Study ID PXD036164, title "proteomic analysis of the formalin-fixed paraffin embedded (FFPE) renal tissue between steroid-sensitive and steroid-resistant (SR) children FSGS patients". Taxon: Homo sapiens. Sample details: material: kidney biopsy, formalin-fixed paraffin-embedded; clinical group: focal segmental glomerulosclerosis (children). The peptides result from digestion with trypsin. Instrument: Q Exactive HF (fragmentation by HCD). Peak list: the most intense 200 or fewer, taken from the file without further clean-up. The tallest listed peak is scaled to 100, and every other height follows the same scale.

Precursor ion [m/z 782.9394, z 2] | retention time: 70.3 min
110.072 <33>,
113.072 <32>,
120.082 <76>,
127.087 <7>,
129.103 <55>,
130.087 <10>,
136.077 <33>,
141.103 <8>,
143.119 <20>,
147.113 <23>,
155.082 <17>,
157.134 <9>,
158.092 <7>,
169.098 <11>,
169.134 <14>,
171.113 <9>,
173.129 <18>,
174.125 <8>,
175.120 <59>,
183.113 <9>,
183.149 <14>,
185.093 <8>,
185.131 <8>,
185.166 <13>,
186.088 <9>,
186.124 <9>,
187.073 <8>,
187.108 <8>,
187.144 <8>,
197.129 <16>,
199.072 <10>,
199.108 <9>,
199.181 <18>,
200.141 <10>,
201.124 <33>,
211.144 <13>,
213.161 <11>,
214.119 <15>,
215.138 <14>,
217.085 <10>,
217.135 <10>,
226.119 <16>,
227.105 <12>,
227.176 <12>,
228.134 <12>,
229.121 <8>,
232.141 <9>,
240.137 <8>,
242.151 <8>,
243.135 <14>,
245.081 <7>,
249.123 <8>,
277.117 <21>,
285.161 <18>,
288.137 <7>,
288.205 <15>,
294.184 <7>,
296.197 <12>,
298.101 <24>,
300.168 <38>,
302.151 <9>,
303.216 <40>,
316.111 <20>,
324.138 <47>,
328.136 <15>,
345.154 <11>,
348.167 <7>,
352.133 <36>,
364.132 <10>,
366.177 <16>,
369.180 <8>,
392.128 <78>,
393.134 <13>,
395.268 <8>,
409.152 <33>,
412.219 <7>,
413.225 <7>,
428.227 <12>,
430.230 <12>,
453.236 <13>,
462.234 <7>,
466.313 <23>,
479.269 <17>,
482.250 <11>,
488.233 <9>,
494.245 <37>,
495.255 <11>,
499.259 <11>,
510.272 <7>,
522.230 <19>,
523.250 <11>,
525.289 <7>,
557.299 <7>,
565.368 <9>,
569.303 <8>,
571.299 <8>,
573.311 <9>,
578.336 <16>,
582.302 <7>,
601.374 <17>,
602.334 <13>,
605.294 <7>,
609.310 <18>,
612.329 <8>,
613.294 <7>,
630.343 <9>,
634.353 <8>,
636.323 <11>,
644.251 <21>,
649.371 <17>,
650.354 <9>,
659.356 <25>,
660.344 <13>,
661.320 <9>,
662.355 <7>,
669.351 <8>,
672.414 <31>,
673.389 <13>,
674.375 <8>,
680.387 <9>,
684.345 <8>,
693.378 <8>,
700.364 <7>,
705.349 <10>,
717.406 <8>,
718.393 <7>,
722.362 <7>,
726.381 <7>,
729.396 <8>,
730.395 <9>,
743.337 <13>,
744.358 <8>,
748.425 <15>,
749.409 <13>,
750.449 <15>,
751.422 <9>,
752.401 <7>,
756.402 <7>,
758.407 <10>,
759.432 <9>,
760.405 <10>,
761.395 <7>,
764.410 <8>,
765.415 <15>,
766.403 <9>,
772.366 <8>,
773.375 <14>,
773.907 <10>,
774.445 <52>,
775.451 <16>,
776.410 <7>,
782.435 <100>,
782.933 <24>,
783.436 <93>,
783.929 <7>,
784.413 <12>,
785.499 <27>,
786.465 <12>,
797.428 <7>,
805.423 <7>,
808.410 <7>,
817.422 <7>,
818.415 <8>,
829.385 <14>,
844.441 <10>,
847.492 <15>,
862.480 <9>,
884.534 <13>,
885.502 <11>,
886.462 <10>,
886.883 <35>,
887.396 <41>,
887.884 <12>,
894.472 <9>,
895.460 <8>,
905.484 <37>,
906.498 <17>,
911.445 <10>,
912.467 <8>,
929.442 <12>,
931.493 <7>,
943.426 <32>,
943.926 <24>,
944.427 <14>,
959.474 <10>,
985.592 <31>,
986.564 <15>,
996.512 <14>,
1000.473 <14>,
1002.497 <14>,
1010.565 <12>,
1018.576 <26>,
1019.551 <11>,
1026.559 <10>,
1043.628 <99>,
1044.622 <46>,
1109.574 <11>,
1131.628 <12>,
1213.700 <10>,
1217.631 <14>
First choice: (cam)-M(ox)FGIPVVVAVNAFK, probability 0.70; else none of these, probability 0.30
Observed mass: 1563.864 Da
Peak labels:
- 120.082: imm(F)
- 129.103: y1-H2O
- 130.087: y1-NH3
- 147.113: y1
- 288.137: b2-CH4SO
- 294.184: y2
- 324.138: a2
- 345.154: b3-CH4SO
- 352.133: b2
- 409.152: b3
- 462.234: y4-NH3
- 479.269: y4
- 494.245: a4
- 522.230: b4
- 578.336: y5
- 649.371: y6
- 700.364: b6-H2O
- 748.425: y7
- 782.933: precursor²⁺
- 817.422: b7
- 847.492: y8
- 1043.628: y10
- 1044.622: y10 M+1